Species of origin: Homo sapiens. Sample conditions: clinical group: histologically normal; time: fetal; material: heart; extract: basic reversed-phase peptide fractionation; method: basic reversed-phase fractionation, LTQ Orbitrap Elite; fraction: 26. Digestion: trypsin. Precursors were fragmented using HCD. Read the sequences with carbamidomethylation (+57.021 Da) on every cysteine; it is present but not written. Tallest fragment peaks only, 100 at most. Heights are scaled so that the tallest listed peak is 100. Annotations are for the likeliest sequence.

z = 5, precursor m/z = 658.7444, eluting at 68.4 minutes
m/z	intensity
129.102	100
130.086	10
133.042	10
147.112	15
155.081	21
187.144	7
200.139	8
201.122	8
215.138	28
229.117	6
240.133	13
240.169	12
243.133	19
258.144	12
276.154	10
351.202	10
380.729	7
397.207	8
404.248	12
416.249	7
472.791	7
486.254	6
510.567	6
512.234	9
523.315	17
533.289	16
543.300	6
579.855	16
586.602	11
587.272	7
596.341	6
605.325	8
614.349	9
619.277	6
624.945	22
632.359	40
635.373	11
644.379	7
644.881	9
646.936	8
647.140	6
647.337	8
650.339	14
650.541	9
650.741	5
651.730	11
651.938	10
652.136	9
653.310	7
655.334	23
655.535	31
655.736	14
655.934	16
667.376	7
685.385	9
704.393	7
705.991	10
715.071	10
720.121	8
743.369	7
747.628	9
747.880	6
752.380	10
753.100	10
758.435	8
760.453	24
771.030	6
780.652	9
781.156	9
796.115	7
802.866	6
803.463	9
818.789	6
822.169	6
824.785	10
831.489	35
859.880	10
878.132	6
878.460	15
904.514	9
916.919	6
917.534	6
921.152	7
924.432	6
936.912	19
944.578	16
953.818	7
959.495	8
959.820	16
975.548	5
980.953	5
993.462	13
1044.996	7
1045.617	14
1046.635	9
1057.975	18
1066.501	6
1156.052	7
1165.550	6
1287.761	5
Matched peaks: 129.102 -> y1-H2O, 130.086 -> y1-NH3, 133.042 -> imm(C(cam)), 147.112 -> y1, 258.144 -> y2-H2O, 276.154 -> y2, 380.729 -> y6 2+, 397.207 -> b3-NH3, 404.248 -> y3, 416.249 -> y7 2+, 472.791 -> y8 2+, 486.254 -> internal-VEKE, 512.234 -> b4-NH3, 523.315 -> y9 2+, 533.289 -> y4, 579.855 -> y10 2+, 614.349 -> y5-H2O, 632.359 -> y5, 635.373 -> y11-H2O 2+, 644.379 -> y11 2+, 644.881 -> y11 2+ 13C, 655.334 -> prec-NH3 5+, 655.535 -> prec-NH3 5+ 13C, 655.736 -> prec-NH3 5+ 13C2, 655.934 -> prec-NH3 5+ 13C3, 715.071 -> y18 3+, 758.435 -> y13 2+, 760.453 -> y6, 824.785 -> y21 3+, 831.489 -> y7, 878.132 -> y22 3+, 878.460 -> y22 3+ 13C, 921.152 -> y23 3+, 936.912 -> b15-NH3 2+, 944.578 -> y8, 959.495 -> y24 3+, 993.462 -> b16-NH3 2+, 1045.617 -> y9, 1057.975 -> b17-NH3 2+, 1066.501 -> b17 2+, 1287.761 -> y11
Peptide candidates:
* [Carbamyl]-KLEDECSELKRDIDDLELTLAKVEKEK [0.99]
Formula: C139H237N37O52S
Theoretical neutral mass: 3288.6759 Da
Explained intensity: 54%
Protein: Myosin-7 (MYH7, P12883)
Position in protein: 942-968
Species: Homo sapiens
Observed mass: 3288.686 Da
Order not shown by the fragments: K1-E3, S7-L9, K10-D14, D15-L16